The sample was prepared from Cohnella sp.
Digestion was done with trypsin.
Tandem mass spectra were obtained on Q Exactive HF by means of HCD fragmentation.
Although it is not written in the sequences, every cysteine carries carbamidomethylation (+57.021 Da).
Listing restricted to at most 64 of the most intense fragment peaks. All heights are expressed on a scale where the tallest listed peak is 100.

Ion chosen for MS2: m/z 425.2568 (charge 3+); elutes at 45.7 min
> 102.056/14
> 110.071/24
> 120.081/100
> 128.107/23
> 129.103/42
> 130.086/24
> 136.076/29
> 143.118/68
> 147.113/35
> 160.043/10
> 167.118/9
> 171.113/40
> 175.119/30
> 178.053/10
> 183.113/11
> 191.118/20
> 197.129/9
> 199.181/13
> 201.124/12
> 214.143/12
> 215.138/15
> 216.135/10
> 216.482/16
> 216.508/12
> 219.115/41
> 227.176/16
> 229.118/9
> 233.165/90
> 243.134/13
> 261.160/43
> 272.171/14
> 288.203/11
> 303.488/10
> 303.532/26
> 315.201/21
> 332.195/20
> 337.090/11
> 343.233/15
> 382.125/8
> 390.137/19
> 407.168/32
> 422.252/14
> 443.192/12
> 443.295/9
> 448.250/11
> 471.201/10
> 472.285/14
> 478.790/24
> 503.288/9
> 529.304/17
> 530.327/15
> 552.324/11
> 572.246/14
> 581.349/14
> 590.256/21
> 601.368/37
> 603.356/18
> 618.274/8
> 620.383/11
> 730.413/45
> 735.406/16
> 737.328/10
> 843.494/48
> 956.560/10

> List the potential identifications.
VAFLLEASKPAK - 0.99

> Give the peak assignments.
102.06 Imm-E; 120.08 Imm-F; 129.10 y1-H2O; 130.09 y1-NH3; 143.12 a2; 147.11 y1; 171.11 b2; 201.12 y2-NH3; 315.20 y3; 332.20 AFL internal; 422.25 y8^2+; 443.30 y4; 478.79 y9^2+; 503.29 FLLE internal; 530.33 y5; 552.32 y10^2+; 601.37 y6; 730.41 y7; 843.49 y8; 956.56 y9

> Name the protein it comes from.
Nucleoid occlusion protein (noc, A0ABT6TRJ1, Cohnella hashimotonis), residues 209 to 220.